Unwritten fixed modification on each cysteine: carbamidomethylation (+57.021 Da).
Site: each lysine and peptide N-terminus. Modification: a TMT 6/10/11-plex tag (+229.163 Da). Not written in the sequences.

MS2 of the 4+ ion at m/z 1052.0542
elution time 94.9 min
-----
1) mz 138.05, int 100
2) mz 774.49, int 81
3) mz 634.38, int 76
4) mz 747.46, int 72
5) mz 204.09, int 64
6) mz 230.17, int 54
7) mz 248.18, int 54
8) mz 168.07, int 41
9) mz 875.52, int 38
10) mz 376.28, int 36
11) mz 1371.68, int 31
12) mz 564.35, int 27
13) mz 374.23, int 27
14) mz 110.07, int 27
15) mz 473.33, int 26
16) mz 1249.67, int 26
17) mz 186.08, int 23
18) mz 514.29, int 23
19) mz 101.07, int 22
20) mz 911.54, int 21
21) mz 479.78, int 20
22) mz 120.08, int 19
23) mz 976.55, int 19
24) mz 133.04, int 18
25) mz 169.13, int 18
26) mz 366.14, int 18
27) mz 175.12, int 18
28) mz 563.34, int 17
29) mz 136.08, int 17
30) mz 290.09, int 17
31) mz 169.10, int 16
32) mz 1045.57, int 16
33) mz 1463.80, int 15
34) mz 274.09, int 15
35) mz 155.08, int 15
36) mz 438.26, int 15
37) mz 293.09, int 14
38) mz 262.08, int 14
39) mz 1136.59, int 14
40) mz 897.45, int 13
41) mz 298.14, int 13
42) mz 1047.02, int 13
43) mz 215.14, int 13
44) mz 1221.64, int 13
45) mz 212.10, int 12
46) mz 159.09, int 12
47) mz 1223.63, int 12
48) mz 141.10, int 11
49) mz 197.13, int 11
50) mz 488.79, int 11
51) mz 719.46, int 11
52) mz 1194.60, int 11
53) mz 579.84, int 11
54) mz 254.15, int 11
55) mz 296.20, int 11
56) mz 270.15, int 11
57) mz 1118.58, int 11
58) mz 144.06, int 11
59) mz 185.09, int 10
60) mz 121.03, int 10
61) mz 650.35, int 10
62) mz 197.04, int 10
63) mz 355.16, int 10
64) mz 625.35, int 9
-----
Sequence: FSVAIQTCLITPAEGPVVTAQYECLGCVHPISTK, 0.90
PTMs: only the fixed ones
Molecular formula: C181[13C]8H304N44[15N]2O55S3
Share of listed intensity explained: 49%
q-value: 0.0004
Observed mass: 4204.188 Da
Residues the ladder does not order: F1-V3, I10-T11, P12-G15, P16-V18, T19-V28, P30-I31, S32-T33
Annotation: immonium Q (101.07), immonium H (110.07), immonium F (120.08), immonium C(cam) (133.04), immonium Y (136.08), whole tag (230.17), int. GPV (254.15), int. PVV (296.20), int. PAE (298.14), int. PAEG (355.16), y1 (376.28), b3 (563.34), y3 (564.35), b4 (634.38), a5 (719.46), b5 (747.46), y5 (774.49), b6 (875.52), y6 (911.54), b7 (976.55), y16++ (1047.02), b8-H2O (1118.58), b8 (1136.59), y19++ (1194.60), b9 (1249.67), y23++ (1371.68), b11 (1463.80)

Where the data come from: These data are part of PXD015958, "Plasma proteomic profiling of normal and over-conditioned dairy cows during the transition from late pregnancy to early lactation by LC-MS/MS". The sample derives from Bos taurus. The study asks how the plasma proteome of dairy cows changes during the transition from late pregnancy to early lactation, and whether it differs between over-conditioned (high body condition score) and normal cows. Plasma from 5 cows per group at days -49, +7 and +21 relative to calving was measured by TMT 10plex quantitative proteomics, with a pooled internal standard in each plex. The sample: strain: Holstein; material: blood plasma. Peptides were generated by digestion with trypsin. Which instrument? Q Exactive Plus.